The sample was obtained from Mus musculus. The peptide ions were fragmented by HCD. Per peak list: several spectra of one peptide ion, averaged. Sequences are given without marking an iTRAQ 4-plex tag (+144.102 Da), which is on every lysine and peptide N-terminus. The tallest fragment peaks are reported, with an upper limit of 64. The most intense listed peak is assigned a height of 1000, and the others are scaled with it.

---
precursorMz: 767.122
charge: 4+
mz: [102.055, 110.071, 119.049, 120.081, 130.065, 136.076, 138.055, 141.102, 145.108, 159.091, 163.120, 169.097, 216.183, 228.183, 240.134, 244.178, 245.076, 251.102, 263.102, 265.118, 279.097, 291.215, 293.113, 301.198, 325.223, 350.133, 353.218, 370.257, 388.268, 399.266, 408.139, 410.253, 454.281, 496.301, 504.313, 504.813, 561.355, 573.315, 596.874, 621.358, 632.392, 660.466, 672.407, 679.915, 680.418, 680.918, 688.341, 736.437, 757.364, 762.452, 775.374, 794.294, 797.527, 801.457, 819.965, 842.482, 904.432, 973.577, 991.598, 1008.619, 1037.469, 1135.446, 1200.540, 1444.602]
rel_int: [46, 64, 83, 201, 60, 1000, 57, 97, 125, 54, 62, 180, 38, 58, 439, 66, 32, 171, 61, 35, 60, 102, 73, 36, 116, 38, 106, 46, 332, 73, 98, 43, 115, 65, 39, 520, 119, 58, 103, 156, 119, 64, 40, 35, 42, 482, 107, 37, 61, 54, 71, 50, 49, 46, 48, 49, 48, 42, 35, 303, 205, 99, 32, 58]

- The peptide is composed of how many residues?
  The peptide has 22 residues.

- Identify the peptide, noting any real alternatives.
  VPS(ph)YDSFDYEDYPAALPNHKPK (highly likely, 95%)

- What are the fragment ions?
  - 102.06: Imm-E
- 110.07: Imm-H
- 120.08: Imm-F
- 136.08: Imm-Y
- 141.10: internal-PA-CO
- 145.11: intact tag
- 169.10: internal-PA
- 216.18: a1
- 240.13: internal-PAA
- 244.18: b1
- 245.08: internal-ED
- 251.10: internal-YD-CO
- 263.10: internal-FD
- 265.12: internal-YE-CO
- 279.10: internal-YD
- 291.22: y1
- 293.11: internal-YE
- 350.13: internal-DSF
- 353.22: internal-PAAL
- 370.26: y2-H2O
- 388.27: y2
- 399.27: y4++
- 408.14: internal-DYE
- 410.25: b3-H3PO4
- 454.28: y10+++
- 496.30: y6-NH3++
- 504.81: y6++
- 561.36: y7++
- 573.32: b4-H3PO4
- 596.87: y8++
- 621.36: internal-PNHK
- 632.39: y9++
- 660.47: y3
- 672.41: y10-NH3++
- 680.92: y10++
- 688.34: b5-H3PO4
- 762.45: y11++
- 775.37: b6-H3PO4
- 797.53: y4
- 819.97: y12++
- 991.60: y6-NH3
- 1008.62: y6
- 1037.47: b8-H3PO4
- 1135.45: b8
- 1200.54: b9-H3PO4
- 1444.60: b11-H3PO4

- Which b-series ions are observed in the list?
  b1 and b8.